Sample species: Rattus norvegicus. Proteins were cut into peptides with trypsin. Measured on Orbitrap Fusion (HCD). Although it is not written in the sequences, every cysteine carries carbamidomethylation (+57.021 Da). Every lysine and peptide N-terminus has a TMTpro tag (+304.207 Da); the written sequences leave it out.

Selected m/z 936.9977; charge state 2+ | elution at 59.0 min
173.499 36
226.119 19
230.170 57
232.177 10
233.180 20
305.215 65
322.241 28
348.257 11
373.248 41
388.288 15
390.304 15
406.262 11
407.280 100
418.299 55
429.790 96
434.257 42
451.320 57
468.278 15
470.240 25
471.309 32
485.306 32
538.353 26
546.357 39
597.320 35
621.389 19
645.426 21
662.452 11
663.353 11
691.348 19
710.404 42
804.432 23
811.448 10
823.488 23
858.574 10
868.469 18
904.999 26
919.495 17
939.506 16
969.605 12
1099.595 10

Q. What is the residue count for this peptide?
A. 10 residues long.

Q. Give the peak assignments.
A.
mz,ion
451.320,y1 +K
434.257,b1 +E
597.320,b2 +Y
710.404,b3 +I
823.488,b4 +L
621.389,y3-CH4SO
1099.595,y7-CH4SO
406.262,a1
904.999,precursor-CH4SO^2
305.215,whole tag

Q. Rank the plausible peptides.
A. EYILYSDSM[Oxidation]K
Est. probability: 98%
Alternatives: none in contention

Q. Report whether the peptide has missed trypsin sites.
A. No.